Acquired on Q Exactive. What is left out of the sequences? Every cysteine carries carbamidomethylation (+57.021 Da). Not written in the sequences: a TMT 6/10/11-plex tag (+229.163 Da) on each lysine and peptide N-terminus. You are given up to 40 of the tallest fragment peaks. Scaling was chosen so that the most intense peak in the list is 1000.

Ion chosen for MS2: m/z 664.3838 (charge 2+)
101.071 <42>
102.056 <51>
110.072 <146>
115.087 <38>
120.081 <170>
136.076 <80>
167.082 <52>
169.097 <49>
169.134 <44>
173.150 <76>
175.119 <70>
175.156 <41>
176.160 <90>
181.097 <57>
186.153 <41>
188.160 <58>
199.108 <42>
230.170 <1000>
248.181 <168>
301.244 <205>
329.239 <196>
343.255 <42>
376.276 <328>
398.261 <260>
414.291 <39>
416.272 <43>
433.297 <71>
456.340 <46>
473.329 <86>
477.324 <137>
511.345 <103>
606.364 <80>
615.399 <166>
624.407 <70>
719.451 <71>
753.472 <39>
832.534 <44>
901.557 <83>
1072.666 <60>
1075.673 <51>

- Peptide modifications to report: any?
  Yes, the peptide is modified: phosphorylation on S2.

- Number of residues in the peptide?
  Peptide length = 7 residues.

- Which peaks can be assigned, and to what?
  y1 +K	376.28
y2 +T	477.32
y3 +E	606.36
y4 +I	719.45
y5 +I	832.53
b1 +V	329.24
y6-H3PO4	901.56
b2-H3PO4	398.26
b3-H3PO4	511.35
b5-H3PO4	753.47
a1	301.24
p-H3PO4++	615.40
immonium E	102.06
cleaved tag	230.17

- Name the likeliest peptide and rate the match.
    VS(ph)IIETK: high, 99%